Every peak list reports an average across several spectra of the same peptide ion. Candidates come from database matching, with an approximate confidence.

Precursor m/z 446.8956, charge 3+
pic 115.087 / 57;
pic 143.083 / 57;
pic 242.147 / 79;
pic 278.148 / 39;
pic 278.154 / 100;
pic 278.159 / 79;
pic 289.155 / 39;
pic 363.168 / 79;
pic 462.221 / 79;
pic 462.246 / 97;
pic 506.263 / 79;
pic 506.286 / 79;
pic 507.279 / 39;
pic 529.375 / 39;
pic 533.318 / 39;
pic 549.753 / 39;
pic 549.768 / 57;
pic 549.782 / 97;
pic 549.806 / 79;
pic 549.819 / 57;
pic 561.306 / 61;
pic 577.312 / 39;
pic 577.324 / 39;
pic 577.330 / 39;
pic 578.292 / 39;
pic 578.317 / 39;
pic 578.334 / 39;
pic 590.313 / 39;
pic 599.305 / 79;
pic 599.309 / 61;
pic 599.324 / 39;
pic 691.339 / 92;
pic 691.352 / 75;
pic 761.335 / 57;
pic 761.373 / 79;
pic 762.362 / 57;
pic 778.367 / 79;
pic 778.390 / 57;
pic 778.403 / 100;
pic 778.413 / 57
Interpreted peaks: 278.154 is y2 +MK; 506.263 is y4 +LD; 577.312 is y5 +A; 289.155 is y5^2; 691.339 is y6 +N; 778.367 is y7 +S; 363.168 is b3 +FSQ; 462.246 is b4 +V; 561.306 is b5 +V; 762.362 is b7 +SN; 761.335 is y7-NH3
First choice: FSQVVSNALDMK - 0.99
PTMs: none | Chemical formula: C58H95N15O19S | Theoretical neutral mass: 1337.6649 Da | Matched intensity: 31% | Backbone bonds with an ion: 7 of 11 | Residues whose order the peaks leave open: F1-Q3, L9-D10, M11-K12

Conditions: Sample origin: Zea mays. Acquired with CID fragmentation.